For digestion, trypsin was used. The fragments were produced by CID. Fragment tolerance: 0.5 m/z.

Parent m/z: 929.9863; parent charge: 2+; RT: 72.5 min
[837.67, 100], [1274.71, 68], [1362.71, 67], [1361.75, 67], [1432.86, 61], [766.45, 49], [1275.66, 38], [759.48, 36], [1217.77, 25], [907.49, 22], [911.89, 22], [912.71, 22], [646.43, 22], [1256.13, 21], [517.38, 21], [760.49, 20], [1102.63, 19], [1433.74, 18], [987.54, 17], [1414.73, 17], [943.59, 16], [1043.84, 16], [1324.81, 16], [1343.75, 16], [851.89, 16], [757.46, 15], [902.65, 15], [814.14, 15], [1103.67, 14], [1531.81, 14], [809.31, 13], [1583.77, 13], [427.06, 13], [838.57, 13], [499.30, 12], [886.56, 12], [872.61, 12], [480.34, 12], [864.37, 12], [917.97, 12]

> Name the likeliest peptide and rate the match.
ITIVASGDDDILEQIEK
Confidence: almost certain, 99%

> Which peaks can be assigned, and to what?
480.34 b5-H2O | 499.30 y4-H2O | 517.38 y4 | 646.43 y5 | 757.46 b8 | 759.48 y6 | 760.49 y6 isotope | 766.45 y14++ | 814.14 y15-H2O++ | 872.61 y7 | 987.54 b10 or y8 | 1102.63 y9 | 1103.67 y9 isotope | 1217.77 y10 | 1274.71 y11 | 1275.66 y11 isotope | 1324.81 b13-H2O | 1343.75 y12-H2O | 1361.75 y12 | 1362.71 y12 isotope | 1414.73 y13-H2O | 1432.86 y13 | 1433.74 y13 isotope | 1531.81 y14 | 1583.77 b15

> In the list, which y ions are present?
y4, y5, y6, y7, y9, y10, y11, y12, y13 and y14.